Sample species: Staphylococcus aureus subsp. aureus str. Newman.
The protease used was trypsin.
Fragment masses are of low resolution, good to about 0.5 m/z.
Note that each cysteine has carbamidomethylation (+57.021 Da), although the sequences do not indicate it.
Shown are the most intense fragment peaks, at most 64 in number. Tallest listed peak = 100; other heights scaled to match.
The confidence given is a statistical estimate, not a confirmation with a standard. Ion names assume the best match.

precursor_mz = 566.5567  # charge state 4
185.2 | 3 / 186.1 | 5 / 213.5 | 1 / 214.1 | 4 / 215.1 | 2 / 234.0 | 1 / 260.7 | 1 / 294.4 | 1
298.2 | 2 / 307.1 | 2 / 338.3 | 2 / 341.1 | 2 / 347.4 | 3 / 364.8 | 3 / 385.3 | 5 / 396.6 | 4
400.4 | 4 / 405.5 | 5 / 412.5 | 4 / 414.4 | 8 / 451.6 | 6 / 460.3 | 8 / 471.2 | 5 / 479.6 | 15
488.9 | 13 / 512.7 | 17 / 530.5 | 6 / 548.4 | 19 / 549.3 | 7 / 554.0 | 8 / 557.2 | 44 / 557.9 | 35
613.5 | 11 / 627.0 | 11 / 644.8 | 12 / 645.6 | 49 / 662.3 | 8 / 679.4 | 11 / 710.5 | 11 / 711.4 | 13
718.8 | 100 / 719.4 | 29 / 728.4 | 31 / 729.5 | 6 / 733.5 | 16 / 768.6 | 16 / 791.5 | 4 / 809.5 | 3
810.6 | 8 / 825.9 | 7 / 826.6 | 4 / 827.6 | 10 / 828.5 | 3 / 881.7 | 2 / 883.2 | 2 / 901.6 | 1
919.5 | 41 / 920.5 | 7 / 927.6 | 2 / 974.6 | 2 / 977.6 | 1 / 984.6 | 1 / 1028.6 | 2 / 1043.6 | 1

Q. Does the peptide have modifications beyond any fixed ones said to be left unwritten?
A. Yes, namely a heavy SILAC label on K3, a heavy SILAC label on K8 and a heavy SILAC label on R20.

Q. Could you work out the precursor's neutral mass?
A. It is 2262.198 Da, since (m/z − 1.00728) × 4 gives that value.

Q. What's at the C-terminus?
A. Arginine [R].

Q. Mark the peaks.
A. 185.2 [y1 +R(+10.01)], 298.2 [y2 +L], 385.3 [y3 +S], 613.5 [y5 +NN], 728.4 [y6 +D], 364.8 [y6++], 827.6 [y7 +V], 414.4 [y7++], 974.6 [y8 +F], 733.5 [b7], 645.6 [b12++], 718.8 [b13++ +F], 768.6 [b14++ +V], 711.4 [y6-NH3], 809.5 [y7-H2O], 810.6 [y7-NH3], 729.5 [y6 M+1], 828.5 [y7 M+1]

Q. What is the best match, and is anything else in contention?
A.
- GNK(+8.01)VNIVK(+8.01)GEAYFVDNNSLR(+10.01) [99%]

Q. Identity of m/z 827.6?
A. Assignment for m/z 827.6: y7, i.e. the last 7 residues (VDNNSLR), charge 1+.